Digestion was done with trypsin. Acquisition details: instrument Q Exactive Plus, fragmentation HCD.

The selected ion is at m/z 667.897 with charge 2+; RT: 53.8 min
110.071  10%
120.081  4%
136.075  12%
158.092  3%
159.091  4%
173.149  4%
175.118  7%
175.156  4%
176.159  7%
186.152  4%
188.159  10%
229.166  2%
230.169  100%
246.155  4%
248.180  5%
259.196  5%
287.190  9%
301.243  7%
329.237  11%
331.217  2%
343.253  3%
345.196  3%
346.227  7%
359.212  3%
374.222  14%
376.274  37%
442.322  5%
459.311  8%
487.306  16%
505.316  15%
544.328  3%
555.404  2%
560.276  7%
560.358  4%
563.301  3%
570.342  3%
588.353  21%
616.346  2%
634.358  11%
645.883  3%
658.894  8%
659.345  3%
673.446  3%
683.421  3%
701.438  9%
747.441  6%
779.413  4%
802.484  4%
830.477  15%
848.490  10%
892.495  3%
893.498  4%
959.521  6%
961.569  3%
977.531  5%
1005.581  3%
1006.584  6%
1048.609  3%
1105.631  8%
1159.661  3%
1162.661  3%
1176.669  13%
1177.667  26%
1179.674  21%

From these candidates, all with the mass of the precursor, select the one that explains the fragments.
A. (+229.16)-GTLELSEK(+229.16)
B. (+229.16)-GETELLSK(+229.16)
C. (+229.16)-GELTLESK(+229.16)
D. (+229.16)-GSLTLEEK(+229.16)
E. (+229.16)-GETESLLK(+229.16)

Final answer: D, (+229.16)-GSLTLEEK(+229.16).

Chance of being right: 99%
Labelled peaks:
230.169	tag ion
259.196	a1
287.190	b1
346.227	a2
374.222	b2
376.274	y1
459.311	a3
487.306	b3
505.316	y2
560.358	a4
570.342	b4-H2O
588.353	b4
616.346	y3-H2O
634.358	y3
658.894	p-H2O++
673.446	a5
683.421	b5-H2O
701.438	b5
747.441	y4
802.484	a6
830.477	b6
848.490	y5
959.521	b7
961.569	y6
1048.609	y7